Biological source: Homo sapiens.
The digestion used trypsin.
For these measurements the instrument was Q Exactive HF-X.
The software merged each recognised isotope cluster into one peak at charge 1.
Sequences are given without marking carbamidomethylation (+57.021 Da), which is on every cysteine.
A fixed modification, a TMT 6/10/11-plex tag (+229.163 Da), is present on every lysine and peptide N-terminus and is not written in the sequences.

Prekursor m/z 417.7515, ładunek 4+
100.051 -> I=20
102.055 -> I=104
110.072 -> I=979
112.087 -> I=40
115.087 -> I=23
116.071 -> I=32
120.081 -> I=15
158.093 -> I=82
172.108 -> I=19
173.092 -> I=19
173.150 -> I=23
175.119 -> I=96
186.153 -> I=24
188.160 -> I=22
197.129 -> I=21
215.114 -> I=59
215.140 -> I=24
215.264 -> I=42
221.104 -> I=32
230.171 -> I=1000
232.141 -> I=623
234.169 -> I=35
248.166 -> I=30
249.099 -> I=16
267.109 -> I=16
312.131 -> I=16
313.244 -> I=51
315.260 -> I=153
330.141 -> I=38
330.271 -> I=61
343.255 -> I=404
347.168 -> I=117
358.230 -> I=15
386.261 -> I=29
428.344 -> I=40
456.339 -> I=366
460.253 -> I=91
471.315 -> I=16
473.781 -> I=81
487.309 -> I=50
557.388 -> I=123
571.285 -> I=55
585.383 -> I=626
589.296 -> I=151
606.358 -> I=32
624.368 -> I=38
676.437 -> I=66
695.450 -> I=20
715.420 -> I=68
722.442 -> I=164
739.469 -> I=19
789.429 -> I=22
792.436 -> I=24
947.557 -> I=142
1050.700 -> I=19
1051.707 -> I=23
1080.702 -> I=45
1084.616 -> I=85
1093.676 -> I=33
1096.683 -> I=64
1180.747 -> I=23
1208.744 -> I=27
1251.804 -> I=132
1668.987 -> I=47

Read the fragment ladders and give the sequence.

The precursor sits at m/z 417.7515 with charge 4+, so the neutral mass is 1666.977 Da.

y series, read from the C-terminus, beginning at water plus a proton (19.018):
y1 175.119: +156.101 = R
y2 232.141: +57.022 = G
y3 347.168: +115.027 = D
y4 460.253: +113.085 = L/I
y5 589.296: +129.043 = E
Final y -> MH+: 1078.69 = an unassigned stretch

The b ions, taken from the N-terminus, build up from a proton (1.007):
b1 343.255: +342.248 = L/I with the terminal +229.16
b2 456.339: +113.084 = L/I
b3 585.383: +129.044 = E
b4 722.442: +137.059 = H
b6 1208.744: +486.302 = a gap (could be E + K(+229.16), in either order)

Given the precursor mass, the b ion at 722.442 and the y ion at 589.296 break bonds that are 357.25 apart: K(+229.16)

The matched peptide is LLEHKEIDGR, calculated mass 1666.977 Da. Telling L from I takes more than these masses.

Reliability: 99%
Annotated peaks: 102.06 (immonium E); 110.07 (immonium H); 112.09 (immonium R-NH3); 158.09 (y1-NH3); 175.12 (y1); 215.11 (y2-NH3); 230.17 (tag ion); 232.14 (y2); 249.10 (internal-EH-H2O); 267.11 (internal-EH); 315.26 (a1); 330.14 (y3-NH3); 343.26 (b1); 347.17 (y3); 428.34 (a2); 456.34 (b2); 460.25 (y4); 473.78 (y6²⁺); 487.31 (internal-KE); 557.39 (a3); 571.29 (y5-H2O); 585.38 (b3); 589.30 (y5); 606.36 (internal-EHK-H2O); 624.37 (internal-EHK); 715.42 (internal-KEID); 722.44 (b4); 1180.75 (a6); 1208.74 (b6)